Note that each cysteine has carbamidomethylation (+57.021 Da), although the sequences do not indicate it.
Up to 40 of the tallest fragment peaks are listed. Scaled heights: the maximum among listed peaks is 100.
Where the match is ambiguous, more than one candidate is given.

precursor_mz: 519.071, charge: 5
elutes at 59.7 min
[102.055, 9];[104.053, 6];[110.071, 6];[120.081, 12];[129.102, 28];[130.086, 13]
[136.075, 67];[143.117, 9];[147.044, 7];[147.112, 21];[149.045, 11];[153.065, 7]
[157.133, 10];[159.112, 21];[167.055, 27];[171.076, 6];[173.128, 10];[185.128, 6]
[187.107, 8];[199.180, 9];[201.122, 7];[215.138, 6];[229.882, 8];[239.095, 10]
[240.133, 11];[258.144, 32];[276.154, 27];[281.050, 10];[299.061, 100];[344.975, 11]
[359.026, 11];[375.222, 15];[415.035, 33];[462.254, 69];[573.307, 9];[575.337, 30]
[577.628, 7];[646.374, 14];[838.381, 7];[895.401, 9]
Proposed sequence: YGFREGQGLGKHEQGLSTALSVEK - strong
PTMs: none
Molecular formula: C113H179N33O37
Share of listed intensity explained: 59%
Cleavages seen: 8 of 23
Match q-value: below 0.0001
Organism: Homo sapiens
Neutral mass: 2590.319 Da
Matched peaks: 102.055 E immonium | 110.071 H immonium | 120.081 F immonium | 129.102 y1-H2O | 130.086 y1-NH3 | 136.075 Y immonium | 147.112 y1 | 157.133 int AL-CO | 159.112 int SV-CO | 173.128 int LS-CO | 185.128 int AL | 187.107 int SV | 201.122 int LS | 258.144 y2-H2O | 276.154 y2 | 375.222 y3 | 462.254 y4 | 575.337 y5 | 646.374 y6 | 838.381 b7 | 895.401 b8

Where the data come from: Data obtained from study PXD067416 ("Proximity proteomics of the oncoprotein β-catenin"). The specimen is from Homo sapiens. Conditions of this sample: strain: HEK293T; material: cells, streptavidin pull-down of biotinylated proteins; treatment: biotin; dose: 500 µM biotin; time: 3 h biotin labelling; medium: DMEM with 10% fetal bovine serum. The protease here was trypsin. For these measurements the instrument was LTQ Orbitrap Velos and fragmentation was done by HCD.